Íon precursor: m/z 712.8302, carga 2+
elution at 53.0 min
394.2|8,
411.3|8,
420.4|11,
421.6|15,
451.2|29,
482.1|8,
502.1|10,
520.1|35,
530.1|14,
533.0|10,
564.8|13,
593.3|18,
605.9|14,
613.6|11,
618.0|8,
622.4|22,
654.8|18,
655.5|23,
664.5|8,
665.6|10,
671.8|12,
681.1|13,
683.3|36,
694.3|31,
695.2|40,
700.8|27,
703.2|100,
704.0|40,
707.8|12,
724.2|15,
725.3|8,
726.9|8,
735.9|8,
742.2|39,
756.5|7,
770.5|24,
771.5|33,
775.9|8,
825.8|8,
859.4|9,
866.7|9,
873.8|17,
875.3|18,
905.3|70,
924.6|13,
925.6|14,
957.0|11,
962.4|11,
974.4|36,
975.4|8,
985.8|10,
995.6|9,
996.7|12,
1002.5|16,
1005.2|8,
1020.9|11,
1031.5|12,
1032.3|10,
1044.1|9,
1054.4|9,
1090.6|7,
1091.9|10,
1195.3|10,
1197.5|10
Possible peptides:
1) HIGLVYSGM(ox)GPDY: confident, 99%
Mods: oxidation on M9
Chemical formula: C64H93N15O20S
Theoretical neutral mass: 1423.6442 Da
Matched intensity: 30%
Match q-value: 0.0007
Protein match: Proteasome subunit alpha type-2 (PSMA2, P25787)
Observed mass: 1423.646 Da
Specificity: one end was not made by the enzyme
Residues the ladder does not order: H1-V5, G8-M9, P11-Y13
Assignments:
394.2 → y3
451.2 → y4
502.1 → b5-H2O
520.1 → b5
683.3 → b6
724.2 → y7-H2O
725.3 → y7-H2O isotope
742.2 → y7
770.5 → b7
905.3 → y8
974.4 → b9
975.4 → b9 isotope
1031.5 → b10
1032.3 → b10 isotope

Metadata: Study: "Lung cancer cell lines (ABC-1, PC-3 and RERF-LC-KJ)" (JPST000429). Sample origin: Homo sapiens. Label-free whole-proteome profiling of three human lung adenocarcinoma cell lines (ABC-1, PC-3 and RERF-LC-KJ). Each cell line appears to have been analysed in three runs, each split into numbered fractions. The sample: strain: RERF-LC-KJ; material: cells; health: lung adenocarcinoma. The protease used was trypsin. Fragment spectra were generated by CID and measured on LTQ Orbitrap. Fragments were measured at unit resolution, so match them within 0.5 m/z.